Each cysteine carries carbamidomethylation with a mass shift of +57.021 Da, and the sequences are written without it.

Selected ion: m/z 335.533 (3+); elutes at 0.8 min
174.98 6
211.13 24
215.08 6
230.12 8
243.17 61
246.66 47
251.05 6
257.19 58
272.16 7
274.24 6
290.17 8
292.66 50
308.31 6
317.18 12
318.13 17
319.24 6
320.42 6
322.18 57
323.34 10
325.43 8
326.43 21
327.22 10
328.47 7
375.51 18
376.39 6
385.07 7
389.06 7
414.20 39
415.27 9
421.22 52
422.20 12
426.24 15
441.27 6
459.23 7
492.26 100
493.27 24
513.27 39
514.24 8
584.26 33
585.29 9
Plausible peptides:
- LTQAVAVFR, 99%
Chemical formula: C46H77N13O12
Calculated mass: 1003.5815 Da
Explained intensity: 68%
Cleavages seen: 5 of 8
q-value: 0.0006
Precursor neutral mass: 1003.577 Da
Assigned peaks: y3^2 = 211.13, b2 = 215.08, y4^2 = 246.66, b5^2 = 257.19, b6^2 = 292.66, y2 = 322.18, b4 = 414.20, b4 M+1 = 415.27, y3 = 421.22, y3 M+1 = 422.20, y4 = 492.26, y4 M+1 = 493.27, b5 = 513.27, b5 M+1 = 514.24, b6 = 584.26, b6 M+1 = 585.29

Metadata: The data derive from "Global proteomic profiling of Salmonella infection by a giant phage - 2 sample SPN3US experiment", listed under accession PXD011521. The study profiles the proteome of Salmonella enterica serovar Typhimurium cells infected with the giant phage SPN3US. It compares them with an uninfected culture at 20 minutes post infection. Each sample's gel lane was cut into six slices that were analysed separately. Proteins were cut into peptides with trypsin. The instrument in this experiment was LTQ Orbitrap Velos. Fragment m/z values are accurate only to about 0.5.